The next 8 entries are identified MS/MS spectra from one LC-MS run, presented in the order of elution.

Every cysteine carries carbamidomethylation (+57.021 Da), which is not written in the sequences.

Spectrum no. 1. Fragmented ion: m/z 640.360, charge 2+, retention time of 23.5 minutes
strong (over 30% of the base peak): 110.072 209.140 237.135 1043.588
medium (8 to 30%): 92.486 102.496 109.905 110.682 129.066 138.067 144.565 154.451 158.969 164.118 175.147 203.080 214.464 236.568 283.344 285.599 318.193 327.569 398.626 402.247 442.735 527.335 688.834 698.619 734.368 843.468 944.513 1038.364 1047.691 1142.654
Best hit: HVVTNEVVVQR (confidence 99%)
Modifications: none
Source protein: Gelsolin (gsna, A0A8C4GNV4)
Observed mass: 1278.705 Da
Stretches of unproven order: N5-V8, V9-R11
Marked peaks:
mz,ion
402.247,y3+
843.468,y7+
944.513,y8+
1043.588,y9+
1142.654,y10+
237.135,b2+
318.193,b3-H2O+
209.140,a2+
110.072,H immonium

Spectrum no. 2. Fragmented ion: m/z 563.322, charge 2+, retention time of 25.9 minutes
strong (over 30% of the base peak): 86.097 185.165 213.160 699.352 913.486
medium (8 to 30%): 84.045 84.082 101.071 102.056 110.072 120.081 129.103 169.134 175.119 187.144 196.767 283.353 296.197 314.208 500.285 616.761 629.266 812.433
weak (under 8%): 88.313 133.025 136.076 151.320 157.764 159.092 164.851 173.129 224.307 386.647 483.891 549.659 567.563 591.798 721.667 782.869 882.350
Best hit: IVTISSVNHR (confidence 90%)
Modifications: none
Source protein: Retinol dehydrogenase 11 (All-trans/9-cis/11-cis) (RDH11, E6ZG24)
Observed mass: 1124.629 Da
Stretches of unproven order: I1-V2, S5-H9
Marked peaks:
mz,ion
175.119,y1+
699.352,y6+
812.433,y7+
913.486,y8+
213.160,b2+
314.208,b3+
296.197,b3-H2O+
185.165,a2+
86.097,L/I immonium
110.072,H immonium

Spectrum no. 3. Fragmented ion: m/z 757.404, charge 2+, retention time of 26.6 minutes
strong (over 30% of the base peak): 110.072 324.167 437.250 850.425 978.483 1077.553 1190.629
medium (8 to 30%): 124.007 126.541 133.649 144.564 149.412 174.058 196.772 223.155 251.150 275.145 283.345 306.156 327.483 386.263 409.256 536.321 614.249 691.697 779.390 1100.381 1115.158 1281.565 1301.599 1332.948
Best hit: SVHIVQATETTATR (confidence 90%)
Modifications: none
Source protein: Clathrin interactor 1a (clint1a, A0A8C4DP94)
Observed mass: 1512.793 Da
Stretches of unproven order: S1-H3, T8-R14
Marked peaks:
mz,ion
779.390,y7+
850.425,y8+
978.483,y9+
1077.553,y10+
1190.629,y11+
324.167,b3+
437.250,b4+
536.321,b5+
306.156,b3-H2O+
409.256,a4+
223.155,internal HI-CO
251.150,internal HI
110.072,H immonium

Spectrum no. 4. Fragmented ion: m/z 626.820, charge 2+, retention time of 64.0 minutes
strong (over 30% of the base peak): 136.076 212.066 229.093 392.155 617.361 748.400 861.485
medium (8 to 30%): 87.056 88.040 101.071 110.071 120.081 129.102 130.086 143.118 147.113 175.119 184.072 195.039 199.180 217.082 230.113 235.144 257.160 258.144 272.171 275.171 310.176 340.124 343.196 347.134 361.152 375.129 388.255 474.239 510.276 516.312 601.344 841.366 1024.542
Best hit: NNYLMTQLQK (confidence 99%)
Modifications: none
Source protein: Complex I assembly factor ACAD9, mitochondrial (acad9, A0A8C4E509)
Observed mass: 1251.625 Da
Stretches of unproven order: none
Marked peaks:
mz,ion
147.113,y1+
275.171,y2+
388.255,y3+
516.312,y4+
617.361,y5+
748.400,y6+
861.485,y7+
1024.542,y8+
229.093,b2+
392.155,b3+
129.102,y1-H2O+
130.086,y1-NH3+
257.160,y2-H2O+
258.144,y2-NH3+
212.066,b2-NH3+
375.129,b3-NH3+
87.056,a1+
230.113,internal TQ
343.196,internal TQL
361.152,internal MTQ
474.239,internal LMTQ
101.071,Q immonium
136.076,Y immonium

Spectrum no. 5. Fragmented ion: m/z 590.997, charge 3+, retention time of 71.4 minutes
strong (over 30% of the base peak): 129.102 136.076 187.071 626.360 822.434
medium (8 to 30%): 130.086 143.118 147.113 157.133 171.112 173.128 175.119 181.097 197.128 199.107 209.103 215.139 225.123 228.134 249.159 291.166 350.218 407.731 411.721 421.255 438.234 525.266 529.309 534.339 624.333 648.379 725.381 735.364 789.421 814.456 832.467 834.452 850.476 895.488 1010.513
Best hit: IVHALNTTVPTVSFSGK (confidence 99%)
Modifications: none
Observed mass: 1769.969 Da
Stretches of unproven order: I1-H3, S15-G16
Marked peaks:
mz,ion
147.113,y1+
291.166,y3+
438.234,y4+
525.266,y5+
624.333,y6+
725.381,y7+
822.434,y8+
411.721,y8++
350.218,b3+
421.255,b4+
534.339,b5+
648.379,b6+
850.476,b8+
129.102,y1-H2O+
130.086,y1-NH3+
832.467,b8-H2O+
171.112,internal PT-CO
181.097,internal PT-H2O
197.128,internal VP
199.107,internal PT
209.103,internal HA
228.134,internal LN

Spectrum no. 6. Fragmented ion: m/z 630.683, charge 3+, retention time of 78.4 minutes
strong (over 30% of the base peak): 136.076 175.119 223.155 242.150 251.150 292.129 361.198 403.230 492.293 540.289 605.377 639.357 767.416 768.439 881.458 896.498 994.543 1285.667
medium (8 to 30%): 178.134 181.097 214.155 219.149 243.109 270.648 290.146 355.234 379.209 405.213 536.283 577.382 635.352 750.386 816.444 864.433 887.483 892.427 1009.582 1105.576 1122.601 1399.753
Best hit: HLQIIYQINQVHLDR (confidence 99%)
Modifications: none
Source protein: Alpha-1,4 glucan phosphorylase (pygl, A0A8C4IMS3)
Observed mass: 1889.027 Da
Stretches of unproven order: H1-L2
Marked peaks:
mz,ion
175.119,y1+
290.146,y2+
403.230,y3+
540.289,y4+
270.648,y4++
639.357,y5+
767.416,y6+
881.458,y7+
994.543,y8+
1122.601,y9+
1285.667,y10+
251.150,b2+
379.209,b3+
492.293,b4+
605.377,b5+
768.439,b6+
896.498,b7+
1009.582,b8+
750.386,y6-NH3+
864.433,y7-NH3+
1105.576,y9-NH3+
361.198,b3-H2O+
223.155,a2+
577.382,a5+
214.155,internal LQ-CO
242.150,internal LQ
243.109,internal NQ
292.129,internal YQ
355.234,internal LQI
405.213,internal IYQ
136.076,Y immonium

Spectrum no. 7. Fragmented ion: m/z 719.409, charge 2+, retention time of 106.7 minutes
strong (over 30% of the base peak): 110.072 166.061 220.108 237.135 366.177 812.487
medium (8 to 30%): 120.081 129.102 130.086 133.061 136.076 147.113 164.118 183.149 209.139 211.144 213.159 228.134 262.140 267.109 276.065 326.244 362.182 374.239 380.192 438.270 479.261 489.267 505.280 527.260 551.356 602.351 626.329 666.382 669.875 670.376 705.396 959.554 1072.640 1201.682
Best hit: VHELFPLLNIDK (confidence 99%)
Modifications: none
Source protein: Dimethylglycine dehydrogenase, mitochondrial (dmgdh, A0A8C4DC00)
Observed mass: 1436.803 Da
Stretches of unproven order: P6-L7, N9-I10
Marked peaks:
mz,ion
147.113,y1+
262.140,y2+
489.267,y4+
602.351,y5+
812.487,y7+
959.554,y8+
1072.640,y9+
1201.682,y10+
669.875,y11++
237.135,b2+
366.177,b3+
479.261,b4+
626.329,b5+
129.102,y1-H2O+
130.086,y1-NH3+
209.139,a2+
183.149,internal PL-CO
211.144,internal PL
228.134,internal LN
267.109,internal HE
362.182,internal HEL-H2O
380.192,internal HEL
438.270,internal PLLN
527.260,internal HELF
551.356,internal PLLNI
666.382,internal PLLNID
110.072,H immonium
120.081,F immonium
670.376,y11++ isotope

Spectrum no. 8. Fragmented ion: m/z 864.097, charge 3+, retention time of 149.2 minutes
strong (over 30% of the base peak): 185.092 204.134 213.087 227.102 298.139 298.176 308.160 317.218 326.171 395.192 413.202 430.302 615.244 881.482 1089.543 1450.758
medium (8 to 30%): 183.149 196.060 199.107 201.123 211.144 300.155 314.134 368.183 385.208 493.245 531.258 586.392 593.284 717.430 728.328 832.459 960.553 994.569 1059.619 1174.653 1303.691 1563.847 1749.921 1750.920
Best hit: DPLSPEAMGEIFEDVKDMGVLIGK (confidence 99%)
Modifications: none
Source protein: Alanine--glyoxylate aminotransferase 2, mitochondrial (LOC127370292, A0A8C4HAX1)
Observed mass: 2589.269 Da
Stretches of unproven order: D1-P2, P5-M8, G9-E10, G19-V20, G23-K24
Marked peaks:
mz,ion
204.134,y2+
317.218,y3+
430.302,y4+
586.392,y6+
717.430,y7+
832.459,y8+
960.553,y9+
1059.619,y10+
1174.653,y11+
1303.691,y12+
1450.758,y13+
1563.847,y14+
1749.921,y16+
1089.543,y20++
213.087,b2+
326.171,b3+
413.202,b4+
308.160,b3-H2O+
395.192,b4-H2O+
185.092,a2+
298.176,a3+
385.208,a4+
183.149,internal PL-CO
199.107,internal PE-CO
201.123,internal LS
211.144,internal PL
227.102,internal PE
298.139,internal PEA
300.155,internal GEI
314.134,internal SPE
615.244,internal PEAMGE
1750.920,y16+ isotope

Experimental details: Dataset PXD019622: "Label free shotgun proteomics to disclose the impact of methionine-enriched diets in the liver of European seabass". Sampled organism(s): Dicentrarchus labrax. Sample conditions: material: liver; time: 85 days of feeding. Protease used: trypsin. Note that the instrument was Q Exactive.